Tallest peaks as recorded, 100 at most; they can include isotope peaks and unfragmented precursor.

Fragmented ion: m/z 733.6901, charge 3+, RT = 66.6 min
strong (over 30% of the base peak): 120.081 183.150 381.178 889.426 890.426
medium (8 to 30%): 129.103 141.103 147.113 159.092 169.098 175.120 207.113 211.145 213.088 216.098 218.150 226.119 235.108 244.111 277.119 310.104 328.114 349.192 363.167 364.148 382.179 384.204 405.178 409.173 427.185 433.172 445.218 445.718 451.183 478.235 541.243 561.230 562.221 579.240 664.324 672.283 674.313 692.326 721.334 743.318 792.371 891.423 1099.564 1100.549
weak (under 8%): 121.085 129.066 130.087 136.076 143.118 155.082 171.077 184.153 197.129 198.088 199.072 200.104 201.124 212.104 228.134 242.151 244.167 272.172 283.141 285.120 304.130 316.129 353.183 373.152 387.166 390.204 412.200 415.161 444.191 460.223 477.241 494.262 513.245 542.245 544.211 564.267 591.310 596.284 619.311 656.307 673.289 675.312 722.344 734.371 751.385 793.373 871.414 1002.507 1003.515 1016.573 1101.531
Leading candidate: unassigned
Precursor neutral mass: 2198.048 Da

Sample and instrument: Sample source (organism): Homo sapiens. The study maps YAP residues phosphorylated by the kinase TAK1. Flag-tagged YAP was immunoprecipitated from HEK293T cells co-transfected with HA-tagged wild-type TAK1 or a kinase-dead TAK1 mutant, and its phosphorylation sites were compared by LC-MS/MS. The sample: strain: HEK293T; material: cells; genotype: Flag-YAP with HA-TAK1 kinase-dead overexpression; extract: anti-Flag immunoprecipitate (YAP). Digestion: trypsin. The spectra come from LTQ Orbitrap Elite, and fragmentation was by HCD.